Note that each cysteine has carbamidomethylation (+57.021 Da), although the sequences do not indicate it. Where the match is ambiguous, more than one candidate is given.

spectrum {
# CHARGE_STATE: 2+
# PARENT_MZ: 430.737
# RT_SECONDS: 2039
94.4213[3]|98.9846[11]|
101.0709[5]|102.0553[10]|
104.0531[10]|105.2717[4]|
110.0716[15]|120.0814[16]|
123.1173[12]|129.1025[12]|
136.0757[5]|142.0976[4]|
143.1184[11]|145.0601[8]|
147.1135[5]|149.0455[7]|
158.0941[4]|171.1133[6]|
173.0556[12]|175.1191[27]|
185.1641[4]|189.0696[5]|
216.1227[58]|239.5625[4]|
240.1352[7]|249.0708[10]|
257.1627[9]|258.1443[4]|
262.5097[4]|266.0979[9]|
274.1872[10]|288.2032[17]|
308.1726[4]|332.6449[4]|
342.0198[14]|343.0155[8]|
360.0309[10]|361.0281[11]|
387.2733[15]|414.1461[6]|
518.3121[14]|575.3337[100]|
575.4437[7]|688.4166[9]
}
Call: DGLGMIVR
Confidence: 99%
Modified residues: none; Formula: C36H65N11O11S; Intensity explained: 46%; Bonds covered: 6 of 7; Taxon: Homo sapiens; Order not fixed by the main ion series: D1-G2
Annotation:
- 175.1191: y1
- 274.1872: y2
- 387.2733: y3
- 518.3121: y4
- 575.3337: y5
- 688.4166: y6
- 173.0556: b2
- 158.0941: y1-NH3
- 257.1627: y2-NH3
- 145.0601: a2
- 258.1443: a3
- 143.1184: int. GL-CO
- 171.1133: int. GL
- 189.0696: int. GM
- 104.0531: imm. M

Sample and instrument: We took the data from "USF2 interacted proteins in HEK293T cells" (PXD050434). The analysed material came from Homo sapiens. Conditions of this sample: strain: HEK293T; material: cells; genotype: overexpression of GFP-USF2; treatment: GFP-Trap pull-down (bait GFP-USF2); extract: GFP-Trap eluate. Protein cleavage by trypsin. Mass spectrometer: Orbitrap Exploris 240. Fragmentation method: HCD.